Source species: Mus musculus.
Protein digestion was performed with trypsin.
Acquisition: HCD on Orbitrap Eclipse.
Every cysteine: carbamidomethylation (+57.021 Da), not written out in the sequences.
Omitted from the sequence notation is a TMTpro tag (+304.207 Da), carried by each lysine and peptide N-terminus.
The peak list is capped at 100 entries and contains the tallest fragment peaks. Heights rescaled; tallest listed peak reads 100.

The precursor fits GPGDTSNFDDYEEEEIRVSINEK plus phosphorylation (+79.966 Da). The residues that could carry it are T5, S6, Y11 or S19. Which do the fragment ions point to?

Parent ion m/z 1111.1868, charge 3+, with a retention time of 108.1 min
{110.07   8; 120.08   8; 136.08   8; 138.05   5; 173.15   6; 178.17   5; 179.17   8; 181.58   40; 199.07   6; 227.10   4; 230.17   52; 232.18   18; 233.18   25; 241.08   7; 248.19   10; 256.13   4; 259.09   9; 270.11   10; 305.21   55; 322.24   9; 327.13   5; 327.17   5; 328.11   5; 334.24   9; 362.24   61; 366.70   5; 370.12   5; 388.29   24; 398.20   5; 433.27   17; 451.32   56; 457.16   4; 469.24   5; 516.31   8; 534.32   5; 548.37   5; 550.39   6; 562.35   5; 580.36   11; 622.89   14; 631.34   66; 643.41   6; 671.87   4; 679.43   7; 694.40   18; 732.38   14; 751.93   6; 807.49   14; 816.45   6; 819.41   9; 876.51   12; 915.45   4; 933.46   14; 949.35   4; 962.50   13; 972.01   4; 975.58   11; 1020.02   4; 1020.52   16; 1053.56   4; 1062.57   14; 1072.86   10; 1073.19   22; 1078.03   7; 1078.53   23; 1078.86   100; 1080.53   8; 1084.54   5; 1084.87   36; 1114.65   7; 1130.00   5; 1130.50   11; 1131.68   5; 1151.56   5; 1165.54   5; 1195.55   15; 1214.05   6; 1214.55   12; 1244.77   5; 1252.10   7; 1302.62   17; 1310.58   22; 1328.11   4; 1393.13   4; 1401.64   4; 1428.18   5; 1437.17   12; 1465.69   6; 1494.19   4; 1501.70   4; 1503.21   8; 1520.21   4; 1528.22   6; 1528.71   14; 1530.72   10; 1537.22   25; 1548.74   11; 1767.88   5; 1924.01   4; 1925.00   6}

ion(s): y8 2+ at 671.87 and b17 2+ at 1130.00 | fits: S19 | does not fit: Y11. Looking at b6 at 819.41, b7 at 933.46 and b9 at 1195.55, the match is with S19, not with S6. The ions b5 at 732.38, b7 at 933.46 and b9 at 1195.55 fit S19 and not T5. The site turns out to be S19: GPGDTSNFDDYEEEEIRVS[+79.9663]INEK.

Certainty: 0.99
Assigned peaks: 451.32 y1; 580.36 y2; 694.40 y3; 807.49 y4; 671.87 y8 2+; 362.24 b1; 516.31 b3; 631.34 b4; 732.38 b5; 819.41 b6; 933.46 b7; 1080.53 b8; 1195.55 b9; 1310.58 b10; 1130.00 b17 2+; 562.35 y2-H2O; 876.51 y5-H3PO4; 975.58 y6-H3PO4; 1131.68 y7-H3PO4; 1244.77 y8-H3PO4; 622.89 y8-H3PO4 2+; 751.93 y10-H3PO4 2+; 816.45 y11-H3PO4 2+; 1924.01 y13-H3PO4; 962.50 y13-H3PO4 2+; 1020.02 y14-H3PO4 2+; 915.45 b7-H2O; 1214.05 b19-H3PO4 2+; 334.24 a1; 1078.53 prec-H3PO4 3+; 270.11 int(PGD); 120.08 imm(F); 136.08 imm(Y); 305.21 intact tag; 1130.50 b17 2+ isotope; 1214.55 b19-H3PO4 2+ isotope; 1925.00 y13-H3PO4 isotope